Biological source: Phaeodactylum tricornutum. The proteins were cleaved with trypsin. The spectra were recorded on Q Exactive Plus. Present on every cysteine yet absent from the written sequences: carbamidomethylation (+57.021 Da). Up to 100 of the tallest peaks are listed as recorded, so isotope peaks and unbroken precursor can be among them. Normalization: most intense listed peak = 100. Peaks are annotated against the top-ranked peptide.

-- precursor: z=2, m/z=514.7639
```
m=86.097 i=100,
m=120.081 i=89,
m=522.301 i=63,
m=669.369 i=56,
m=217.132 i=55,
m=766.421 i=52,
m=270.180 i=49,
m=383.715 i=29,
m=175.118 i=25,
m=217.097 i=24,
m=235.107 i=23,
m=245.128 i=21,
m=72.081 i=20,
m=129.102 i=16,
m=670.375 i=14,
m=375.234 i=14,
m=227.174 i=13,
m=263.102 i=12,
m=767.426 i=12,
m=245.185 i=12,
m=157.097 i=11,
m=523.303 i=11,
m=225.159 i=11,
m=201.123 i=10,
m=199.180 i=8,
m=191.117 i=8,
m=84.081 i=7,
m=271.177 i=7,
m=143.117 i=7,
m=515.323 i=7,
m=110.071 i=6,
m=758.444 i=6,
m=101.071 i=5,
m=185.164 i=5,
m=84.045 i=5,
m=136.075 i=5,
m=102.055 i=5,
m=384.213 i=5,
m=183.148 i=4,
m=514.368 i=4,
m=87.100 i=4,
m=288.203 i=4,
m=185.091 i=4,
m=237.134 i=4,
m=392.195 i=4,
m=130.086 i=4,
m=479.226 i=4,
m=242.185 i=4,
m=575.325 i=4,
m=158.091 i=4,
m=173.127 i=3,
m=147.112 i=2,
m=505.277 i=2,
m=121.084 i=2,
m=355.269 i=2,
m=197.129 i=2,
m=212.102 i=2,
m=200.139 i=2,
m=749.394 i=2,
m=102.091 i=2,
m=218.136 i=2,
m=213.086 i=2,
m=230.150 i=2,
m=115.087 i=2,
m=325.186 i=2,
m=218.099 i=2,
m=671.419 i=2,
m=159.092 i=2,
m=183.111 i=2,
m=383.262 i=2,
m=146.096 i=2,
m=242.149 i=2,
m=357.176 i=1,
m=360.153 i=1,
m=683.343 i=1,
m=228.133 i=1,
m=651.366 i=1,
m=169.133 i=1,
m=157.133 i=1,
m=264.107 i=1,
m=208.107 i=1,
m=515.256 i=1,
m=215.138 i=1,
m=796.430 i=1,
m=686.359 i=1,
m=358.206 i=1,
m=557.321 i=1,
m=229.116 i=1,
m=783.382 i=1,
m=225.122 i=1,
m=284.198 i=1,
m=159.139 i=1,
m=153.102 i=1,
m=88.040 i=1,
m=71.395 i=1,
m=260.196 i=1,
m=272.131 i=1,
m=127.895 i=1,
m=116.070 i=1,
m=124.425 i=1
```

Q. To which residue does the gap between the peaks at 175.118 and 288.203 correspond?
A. The difference is 113.085, which corresponds to leucine or isoleucine (L/I), residue mass 113.084.

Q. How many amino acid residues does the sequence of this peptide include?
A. Residue count: 8.

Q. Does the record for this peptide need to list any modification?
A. Nope.

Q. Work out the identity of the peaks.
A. 175.12 [y1], 288.20 [y2], 375.23 [y3], 522.30 [y4], 669.37 [y5], 766.42 [y6], 383.72 [y6^2], 263.10 [b2], 360.15 [b3], 158.09 [y1-NH3], 271.18 [y2-NH3], 358.21 [y3-NH3], 505.28 [y4-NH3], 749.39 [y6-NH3], 235.11 [a2], 173.13 [int SI-CO], 183.11 [int SI-H2O], 185.09 [int DP-CO], 201.12 [int SI], 213.09 [int DP], 217.13 [int PF-CO], 245.13 [int PF], 392.20 [int PFF], 479.23 [int PFFS], 86.10 [imm(L/I)], 88.04 [imm(D)], 120.08 [imm(F)], 87.10 [imm(L/I)+i], 121.08 [imm(F)+i], 218.14 [int PF-CO+i], 264.11 [b2+i], 384.21 [y6^2+i], 523.30 [y4+i], 670.38 [y5+i], 767.43 [y6+i]

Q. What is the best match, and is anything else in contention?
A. FDPFFSIR
Estimated confidence: very high

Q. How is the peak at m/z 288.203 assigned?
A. m/z: 288.203 | Ion: y2 | Description: the last 2 residues (IR), charge 1+

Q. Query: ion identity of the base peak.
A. What appears at m/z 86.097 is imm(L/I), namely the immonium ion of leucine or isoleucine.

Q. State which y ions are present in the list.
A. y1, y2, y3, y4, y5 and y6.

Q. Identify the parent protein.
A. 5'-nucleotidase (PTTT1_LOCUS2427, A0A8J9RZA4), residues 59 to 66.